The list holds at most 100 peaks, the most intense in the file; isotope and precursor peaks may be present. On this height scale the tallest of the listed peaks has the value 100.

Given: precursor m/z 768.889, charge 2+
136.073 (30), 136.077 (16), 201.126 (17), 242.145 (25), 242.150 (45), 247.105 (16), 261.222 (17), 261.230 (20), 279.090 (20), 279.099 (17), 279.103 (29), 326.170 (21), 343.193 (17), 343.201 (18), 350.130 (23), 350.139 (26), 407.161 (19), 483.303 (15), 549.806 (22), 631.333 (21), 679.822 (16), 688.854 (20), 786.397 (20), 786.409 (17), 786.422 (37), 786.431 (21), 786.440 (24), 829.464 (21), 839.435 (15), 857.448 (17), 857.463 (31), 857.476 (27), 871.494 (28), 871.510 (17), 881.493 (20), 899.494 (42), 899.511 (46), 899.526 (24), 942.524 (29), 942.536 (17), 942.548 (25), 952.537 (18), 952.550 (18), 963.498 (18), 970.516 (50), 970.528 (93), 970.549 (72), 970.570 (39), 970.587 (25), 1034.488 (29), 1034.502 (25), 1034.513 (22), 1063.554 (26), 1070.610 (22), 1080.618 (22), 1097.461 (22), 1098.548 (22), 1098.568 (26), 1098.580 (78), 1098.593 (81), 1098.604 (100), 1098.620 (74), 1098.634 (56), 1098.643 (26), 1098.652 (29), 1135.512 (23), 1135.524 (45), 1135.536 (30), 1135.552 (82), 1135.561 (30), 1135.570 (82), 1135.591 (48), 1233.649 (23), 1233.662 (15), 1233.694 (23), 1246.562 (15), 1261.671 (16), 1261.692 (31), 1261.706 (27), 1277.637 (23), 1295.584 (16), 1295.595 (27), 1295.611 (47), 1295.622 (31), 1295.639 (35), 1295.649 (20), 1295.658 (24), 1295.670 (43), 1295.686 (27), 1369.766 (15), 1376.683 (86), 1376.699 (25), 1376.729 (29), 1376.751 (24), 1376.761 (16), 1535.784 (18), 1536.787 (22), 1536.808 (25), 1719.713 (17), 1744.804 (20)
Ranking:
#1 IQTATRDLAQYDAA (near certain)
Mods: none
Molecular formula: C65H105N19O24
Calculated mass: 1535.7580 Da
Taxon: Homo sapiens
Neutral mass: 1535.763 Da
Order not shown by the fragments: I1-Q2, A4-D7
Assignments: immonium Y 136.077 | b2 242.150 | b3-NH3 326.170 | b3 343.201 | YDA internal 350.139 | QYD internal 407.161 | b10++ 549.806 | b11++ 631.333 | b12++ 688.854 | b7 786.409 | a8 871.494 | b8-H2O 881.493 | b8 899.494 | a9 942.536 | b9-H2O 952.537 | b9 970.528 | a10 1070.610 | b10 1098.593 | a11 1233.662 | b11 1261.671 | y12-H2O 1277.637 | y12 1295.622 | b12 1376.683 | parent 1536.787

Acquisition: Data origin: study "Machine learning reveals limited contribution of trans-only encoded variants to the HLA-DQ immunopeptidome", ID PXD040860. Organism(s): Homo sapiens. Sample conditions: run type: fraction series; strain: IHW09060; material: HLA-homozygous B lymphoblastoid cells; medium: RPMI with 15% fetal bovine serum and sodium pyruvate; extract: HLA-DQ-bound peptides (SPVL3 antibody affinity eluate); fraction: RP-HPLC fraction 19. No protease was used to prepare these peptides. Tandem mass spectra were obtained on TripleTOF 5600.